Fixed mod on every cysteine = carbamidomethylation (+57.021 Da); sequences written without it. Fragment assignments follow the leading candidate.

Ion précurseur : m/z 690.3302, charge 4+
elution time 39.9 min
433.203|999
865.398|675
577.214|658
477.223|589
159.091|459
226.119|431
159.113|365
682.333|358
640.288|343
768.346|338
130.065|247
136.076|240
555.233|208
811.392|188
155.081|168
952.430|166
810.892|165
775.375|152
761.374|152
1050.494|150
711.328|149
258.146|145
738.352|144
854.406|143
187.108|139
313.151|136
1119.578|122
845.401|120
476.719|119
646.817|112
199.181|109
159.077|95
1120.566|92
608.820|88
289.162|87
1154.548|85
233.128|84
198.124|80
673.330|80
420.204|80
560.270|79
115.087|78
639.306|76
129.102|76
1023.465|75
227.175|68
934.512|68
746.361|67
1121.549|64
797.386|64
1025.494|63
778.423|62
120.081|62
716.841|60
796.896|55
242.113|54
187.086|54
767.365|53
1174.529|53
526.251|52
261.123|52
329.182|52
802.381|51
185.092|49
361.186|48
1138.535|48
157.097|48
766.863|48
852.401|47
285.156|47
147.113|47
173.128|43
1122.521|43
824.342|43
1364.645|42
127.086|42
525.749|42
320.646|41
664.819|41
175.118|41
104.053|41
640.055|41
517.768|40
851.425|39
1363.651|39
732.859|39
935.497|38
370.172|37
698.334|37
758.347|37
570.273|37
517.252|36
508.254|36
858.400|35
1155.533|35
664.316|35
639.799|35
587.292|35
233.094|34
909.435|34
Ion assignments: 175.118 [y1 +R], 289.162 [y3 +GG], 420.204 [y4 +M], 477.223 [y5 +G], 640.288 [y6 +Y], 320.646 [y6(2+)], 711.328 [y7 +A], 768.346 [y8 +G], 865.398 [y9 +P], 433.203 [y9(2+)], 952.430 [y10 +S], 476.719 [y10(2+)], 1023.465 [y11 +A], 187.108 [b2 +SV], 608.820 [b12-H2O(2+)], 766.863 [b15-NH3(2+)], 159.113 [a2], 127.086 [int. GP-CO], 155.081 [int. GP], 157.097 [int. SP-CO], 159.077 [int. AS], 185.092 [int. SP], 198.124 [int. PQ-CO], 226.119 [int. PQ], 242.113 [int. SGP], 313.151 [int. PQS], 370.172 [int. PQSG], 104.053 [Imm-M], 136.076 [Imm-Y], 159.091 [Imm-W], 767.365 [b15-NH3(2+) M+1]
Peptide: SVPQSGPTVRPQEDAWASPGAYGMGGR (very likely, 90%)
Mods: none | Precursor error: -0.4 ppm | Intensity explained: 51% | Backbone bonds with an ion: 11 of 26 | Measured neutral mass: 2757.292 Da | Order not shown by the fragments: S1-V2, P3-W16

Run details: In terms of species, the sample is from Homo sapiens. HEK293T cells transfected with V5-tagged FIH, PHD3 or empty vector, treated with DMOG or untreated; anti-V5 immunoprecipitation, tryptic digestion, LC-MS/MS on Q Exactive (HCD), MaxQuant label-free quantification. Recorded for this sample: strain: HEK293T; medium: DMEM with 10% fetal calf serum and 2 mM glutamine; method: Q Exactive, HCD, label-free. The proteins had been digested by trypsin. Ion dissociation was performed by HCD.